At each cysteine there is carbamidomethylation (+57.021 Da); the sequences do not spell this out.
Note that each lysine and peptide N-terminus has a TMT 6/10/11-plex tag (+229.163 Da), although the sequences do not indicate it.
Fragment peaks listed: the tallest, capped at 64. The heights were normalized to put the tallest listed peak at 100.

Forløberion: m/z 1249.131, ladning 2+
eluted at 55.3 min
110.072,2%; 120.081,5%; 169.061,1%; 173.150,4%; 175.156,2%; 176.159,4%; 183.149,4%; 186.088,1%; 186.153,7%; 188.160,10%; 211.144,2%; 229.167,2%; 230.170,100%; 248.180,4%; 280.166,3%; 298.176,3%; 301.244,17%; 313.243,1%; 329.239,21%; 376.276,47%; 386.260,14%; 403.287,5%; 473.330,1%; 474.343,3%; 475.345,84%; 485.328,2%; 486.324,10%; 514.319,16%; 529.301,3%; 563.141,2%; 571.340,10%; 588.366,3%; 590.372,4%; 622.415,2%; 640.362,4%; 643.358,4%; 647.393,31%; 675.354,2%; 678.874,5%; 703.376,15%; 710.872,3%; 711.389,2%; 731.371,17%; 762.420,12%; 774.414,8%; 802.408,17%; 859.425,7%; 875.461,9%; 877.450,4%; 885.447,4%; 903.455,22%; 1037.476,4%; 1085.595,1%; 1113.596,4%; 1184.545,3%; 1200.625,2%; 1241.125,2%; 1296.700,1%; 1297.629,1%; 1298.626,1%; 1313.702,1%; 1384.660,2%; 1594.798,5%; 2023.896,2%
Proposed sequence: VGQGCATPLSLFCDDGDVK
Estimated confidence: almost certain
Molecular formula: C101[13C]8H175N25[15N]2O35S2 | Calculated mass: 2496.2394 Da | Matched intensity: 85% | Bonds covered: 17 of 18 | Protein match: Prolyl-tRNA synthetase associated domain-containing protein 1 (Prorsd1, Q9D820) | Residues: 101-119 | Protein's organism: Mus musculus | Order not shown by the fragments: P8-L9
Peaks accounted for: y1 376.276; y2 475.345; y3 590.372; y4 647.393; y5 762.420; y6 877.450; y7 1037.476; y8 1184.545; y9 1297.629; y10 1384.660; y12 1594.798; b1 329.239; b2 386.260; b3 514.319; b4 571.340; b5 731.371; b6 802.408; b7 903.455; b9 1113.596; b10 1200.625; b11 1313.702; b7-H2O 885.447; a1 301.244; a3 486.324; a5 703.376; a6 774.414; a7 875.461; a9 1085.595; int(PL-CO) 183.149; int(GQ) 186.088; int(PL) 211.144; int(PLS-H2O) 280.166; int(PLS) 298.176; imm. F 120.081; cleaved tag 230.170; y9 isotope 1298.626

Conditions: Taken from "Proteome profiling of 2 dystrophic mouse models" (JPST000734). The sample was sourced from Mus musculus. Sample details: strain: C57BL/6 background; material: tibialis anterior muscle; health: mixed: healthy and Duchenne muscular dystrophy models; time: 80 weeks of age; multiplexed genotypes: wild type, mdx, mdx52 (3 mice each); fraction: IEF fraction 20. The enzyme used for digestion was trypsin. The instrument was Q Exactive, and the fragmentation method was HCD.